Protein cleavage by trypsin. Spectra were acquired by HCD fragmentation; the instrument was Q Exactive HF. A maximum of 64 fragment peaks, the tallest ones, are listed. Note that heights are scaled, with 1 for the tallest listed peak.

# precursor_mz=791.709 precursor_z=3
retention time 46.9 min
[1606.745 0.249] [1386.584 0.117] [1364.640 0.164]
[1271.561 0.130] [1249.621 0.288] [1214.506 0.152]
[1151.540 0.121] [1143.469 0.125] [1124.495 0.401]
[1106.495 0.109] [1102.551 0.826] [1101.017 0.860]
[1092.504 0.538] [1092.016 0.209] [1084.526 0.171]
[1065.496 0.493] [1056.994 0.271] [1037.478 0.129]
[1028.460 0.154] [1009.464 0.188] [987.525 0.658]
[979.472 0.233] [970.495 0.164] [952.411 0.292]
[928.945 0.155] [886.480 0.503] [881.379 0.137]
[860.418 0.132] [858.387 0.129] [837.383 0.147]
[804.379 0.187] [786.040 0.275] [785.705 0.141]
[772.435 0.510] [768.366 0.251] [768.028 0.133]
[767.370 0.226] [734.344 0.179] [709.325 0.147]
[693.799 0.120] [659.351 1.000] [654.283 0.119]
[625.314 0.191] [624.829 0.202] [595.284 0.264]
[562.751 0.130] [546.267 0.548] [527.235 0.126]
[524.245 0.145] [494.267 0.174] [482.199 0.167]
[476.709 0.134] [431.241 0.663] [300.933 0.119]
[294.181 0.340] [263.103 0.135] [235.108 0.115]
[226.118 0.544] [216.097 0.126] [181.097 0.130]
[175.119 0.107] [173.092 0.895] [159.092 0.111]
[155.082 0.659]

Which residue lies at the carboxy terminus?
Lysine [K].

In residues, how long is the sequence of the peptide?
22 amino acid residues.

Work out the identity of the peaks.
b2-H2O 155.082 | b2 173.092 | int. TN 216.097 | b3-H2O 226.118 | int. DF-CO 235.108 | int. DF 263.103 | y2 294.181 | y3 431.241 | y8++ 494.267 | y4 546.267 | b12++ 562.751 | y10++ 625.314 | b7 654.283 | y5 659.351 | b14++ 693.799 | y20+++ 734.344 | b8 767.370 | y21+++ 768.028 | y21+++ 13C 768.366 | y6 772.435 | parent-H2O+++ 785.705 | parent-NH3+++ 786.040 | y15++ 860.418 | y7 886.480 | y16++ 928.945 | y8-NH3 970.495 | y17++ 979.472 | y8 987.525 | b11 1009.464 | y19++ 1065.496 | y20-H2O++ 1092.016 | y20-NH3++ 1092.504 | y20++ 1101.017 | y9 1102.551 | b12 1124.495 | y21++ 1151.540 | y10 1249.621 | b13 1271.561 | y11 1364.640 | b14 1386.584 | y14 1606.745

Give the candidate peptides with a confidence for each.
1. ATAGDTHLGGQDFDTNLLDHFK (confidence 99%)